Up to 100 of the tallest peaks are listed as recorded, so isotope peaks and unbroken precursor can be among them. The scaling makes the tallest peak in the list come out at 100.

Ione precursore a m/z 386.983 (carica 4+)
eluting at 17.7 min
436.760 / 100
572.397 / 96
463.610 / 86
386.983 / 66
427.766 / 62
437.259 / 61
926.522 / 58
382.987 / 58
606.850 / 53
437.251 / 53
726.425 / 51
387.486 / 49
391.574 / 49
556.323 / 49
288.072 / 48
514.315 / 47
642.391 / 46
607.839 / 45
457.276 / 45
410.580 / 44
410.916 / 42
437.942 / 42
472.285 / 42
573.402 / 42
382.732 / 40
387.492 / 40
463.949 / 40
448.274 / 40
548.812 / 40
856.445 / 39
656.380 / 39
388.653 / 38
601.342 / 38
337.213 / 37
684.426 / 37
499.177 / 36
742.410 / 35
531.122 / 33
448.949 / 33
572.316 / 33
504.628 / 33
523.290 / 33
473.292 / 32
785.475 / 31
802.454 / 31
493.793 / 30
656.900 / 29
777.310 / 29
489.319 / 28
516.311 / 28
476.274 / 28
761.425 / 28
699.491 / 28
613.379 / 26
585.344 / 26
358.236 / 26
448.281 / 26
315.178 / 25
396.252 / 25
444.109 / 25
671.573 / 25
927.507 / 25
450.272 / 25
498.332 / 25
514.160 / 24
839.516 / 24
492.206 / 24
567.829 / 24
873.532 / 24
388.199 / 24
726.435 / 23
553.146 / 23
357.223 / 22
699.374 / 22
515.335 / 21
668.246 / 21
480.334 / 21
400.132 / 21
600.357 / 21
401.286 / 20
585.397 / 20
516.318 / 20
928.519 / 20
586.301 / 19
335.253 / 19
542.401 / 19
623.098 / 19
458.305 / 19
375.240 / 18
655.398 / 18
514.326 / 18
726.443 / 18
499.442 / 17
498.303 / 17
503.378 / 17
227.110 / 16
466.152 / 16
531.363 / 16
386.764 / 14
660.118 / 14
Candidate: RVRFLAEAARSLR (almost certain)
Modified residues: none | Molecular formula: C67H117N25O17 | Calculated mass: 1543.9059 Da | Backbone bonds with an ion: 7 of 12 | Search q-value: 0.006 | From protein: E3 ubiquitin-protein ligase HECTD3 (Hectd3, Q3U487) | Position in protein: 19-31 | Protein's organism: Mus musculus | Precursor neutral mass: 1543.903 Da | Order not fixed by the main ion series: V2-F4, A9-R10, S11-R13
Annotation:
* 436.76 = b(7)^2+
* 463.61 = y(12)^3+
* 386.98 = p^4+
* 437.26 = b(7)^2+ 13C
* 926.52 = b(8)-NH3
* 382.99 = p-NH3^4+ 13C
* 437.25 = y(8)^2+
* 514.32 = y(4)-NH3
* 472.29 = b(8)^2+
* 382.73 = p-NH3^4+
* 463.95 = y(12)^3+ 13C
* 656.38 = y(6)-NH3
* 337.21 = y(6)^2+
* 802.45 = y(7)
* 493.79 = y(9)^2+
* 585.34 = y(5)-NH3
* 315.18 = internal ARS
* 357.22 = y(3)-H2O
* 375.24 = y(3)
* 655.40 = b(5)-NH3
* 726.44 = b(6)-NH3

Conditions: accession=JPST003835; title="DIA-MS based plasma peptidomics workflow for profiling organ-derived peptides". The sample was taken from Mus musculus. Recorded for this sample: material: liver; extract: endogenous peptide extract. The peptides were not produced by a protease digestion step. Acquisition instrument: timsTOF HT.